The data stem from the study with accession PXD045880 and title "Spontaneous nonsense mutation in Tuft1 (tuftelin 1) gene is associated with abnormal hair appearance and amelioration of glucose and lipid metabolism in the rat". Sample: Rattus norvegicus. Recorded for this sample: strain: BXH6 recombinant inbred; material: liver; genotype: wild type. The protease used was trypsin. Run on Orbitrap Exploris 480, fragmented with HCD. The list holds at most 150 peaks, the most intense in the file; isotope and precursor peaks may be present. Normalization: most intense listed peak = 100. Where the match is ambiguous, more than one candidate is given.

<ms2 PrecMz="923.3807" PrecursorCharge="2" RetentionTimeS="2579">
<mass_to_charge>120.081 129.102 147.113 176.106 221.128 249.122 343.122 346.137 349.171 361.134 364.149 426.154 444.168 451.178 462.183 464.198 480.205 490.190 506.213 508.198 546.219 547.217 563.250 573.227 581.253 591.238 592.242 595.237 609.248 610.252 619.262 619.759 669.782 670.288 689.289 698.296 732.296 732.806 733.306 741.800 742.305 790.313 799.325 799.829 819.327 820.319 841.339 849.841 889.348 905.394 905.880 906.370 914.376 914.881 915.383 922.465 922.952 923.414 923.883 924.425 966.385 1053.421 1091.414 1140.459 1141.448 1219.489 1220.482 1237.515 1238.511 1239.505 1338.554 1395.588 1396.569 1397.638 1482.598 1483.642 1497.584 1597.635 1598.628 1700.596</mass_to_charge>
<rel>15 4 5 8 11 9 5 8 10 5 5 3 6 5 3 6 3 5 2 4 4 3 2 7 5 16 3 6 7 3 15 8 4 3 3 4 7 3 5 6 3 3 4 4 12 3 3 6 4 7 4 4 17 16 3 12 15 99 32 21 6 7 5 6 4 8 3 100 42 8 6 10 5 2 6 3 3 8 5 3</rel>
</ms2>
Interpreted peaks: {"120.081": "imm. F", "129.102": "y1-H2O", "147.113": "y1", "221.128": "a2", "249.122": "b2", "346.137": "b3-H2O", "349.171": "y3", "361.134": "int. TDSG", "364.149": "b3", "451.178": "b4", "464.198": "y4", "480.205": "a5", "490.190": "b5-H2O", "508.198": "b5", "581.253": "a6", "591.238": "b6-H2O", "592.242": "b6-H2O isotope", "595.237": "y5", "609.248": "b6", "610.252": "b6 isotope", "619.262": "y11^2", "619.759": "y11^2 isotope", "669.782": "y12^2", "670.288": "y12^2 isotope", "689.289": "y13-H2O^2", "698.296": "y13^2", "732.296": "y6", "733.306": "y6 isotope", "741.800": "y14^2", "742.305": "y14^2 isotope", "790.313": "y15-H2O^2", "799.325": "y15^2", "799.829": "y15^2 isotope", "819.327": "y7", "841.339": "b16-H2O^2", "849.841": "y16^2", "914.376": "precursor-H2O^2", "914.881": "precursor-H2O^2 isotope", "915.383": "precursor-H2O^2 2nd isotope", "966.385": "y8", "1053.421": "y9", "1140.459": "y10", "1219.489": "y11-H2O", "1220.482": "y11-H2O isotope", "1237.515": "y11", "1238.511": "y11 isotope", "1239.505": "y11 2nd isotope", "1338.554": "y12", "1395.588": "y13", "1482.598": "y14", "1497.584": "b14", "1597.635": "y15", "1598.628": "y15 isotope"}
Assignment: FTDSGTPSSFSHMDSDK, 99%
Formula: C77H112N20O31S | Monoisotopic mass: 1844.7523 Da | Error: -3.0 ppm | Share of listed intensity explained: 64% | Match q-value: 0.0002 | Protein match: Torsin-1A-interacting protein 2 (Tor1aip2, Q6P752) | Location: 534-550 | Species: Rattus norvegicus | Neutral mass: 1844.747 Da